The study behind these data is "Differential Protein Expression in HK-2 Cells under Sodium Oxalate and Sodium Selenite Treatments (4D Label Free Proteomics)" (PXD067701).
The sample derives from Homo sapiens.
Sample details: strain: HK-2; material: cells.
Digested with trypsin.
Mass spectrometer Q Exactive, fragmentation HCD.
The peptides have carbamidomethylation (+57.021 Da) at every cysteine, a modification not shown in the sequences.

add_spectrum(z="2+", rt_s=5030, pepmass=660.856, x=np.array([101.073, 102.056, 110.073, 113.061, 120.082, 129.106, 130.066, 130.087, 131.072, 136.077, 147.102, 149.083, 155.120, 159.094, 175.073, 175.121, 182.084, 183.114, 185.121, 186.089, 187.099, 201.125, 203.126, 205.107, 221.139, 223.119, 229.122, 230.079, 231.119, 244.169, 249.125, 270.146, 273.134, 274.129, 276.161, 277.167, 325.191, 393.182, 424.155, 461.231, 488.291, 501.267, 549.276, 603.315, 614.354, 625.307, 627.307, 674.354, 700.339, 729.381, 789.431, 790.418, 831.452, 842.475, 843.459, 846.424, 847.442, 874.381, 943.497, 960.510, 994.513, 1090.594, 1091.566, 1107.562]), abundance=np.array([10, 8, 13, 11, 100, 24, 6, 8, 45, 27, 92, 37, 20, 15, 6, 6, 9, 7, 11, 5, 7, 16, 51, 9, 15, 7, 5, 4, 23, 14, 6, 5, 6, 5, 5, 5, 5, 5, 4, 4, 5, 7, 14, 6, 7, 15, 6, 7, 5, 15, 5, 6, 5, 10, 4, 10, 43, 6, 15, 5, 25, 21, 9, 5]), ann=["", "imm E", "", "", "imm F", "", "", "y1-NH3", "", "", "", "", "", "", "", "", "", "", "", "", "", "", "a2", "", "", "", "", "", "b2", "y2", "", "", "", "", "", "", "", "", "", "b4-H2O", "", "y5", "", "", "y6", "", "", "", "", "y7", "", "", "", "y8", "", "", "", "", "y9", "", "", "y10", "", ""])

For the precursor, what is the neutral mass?
The calculation (m/z − 1.00728) × 2 returns 1319.697 Da.

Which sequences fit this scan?
VMFTIDIGEAPK
Chance of being right: 99%

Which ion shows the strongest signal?
At m/z 120.082 the ion is imm F, which denotes the immonium ion of phenylalanine.

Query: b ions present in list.
b2.

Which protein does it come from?
Transmembrane emp24 domain-containing protein 2 (TMED2, Q15363), residues 106 to 117.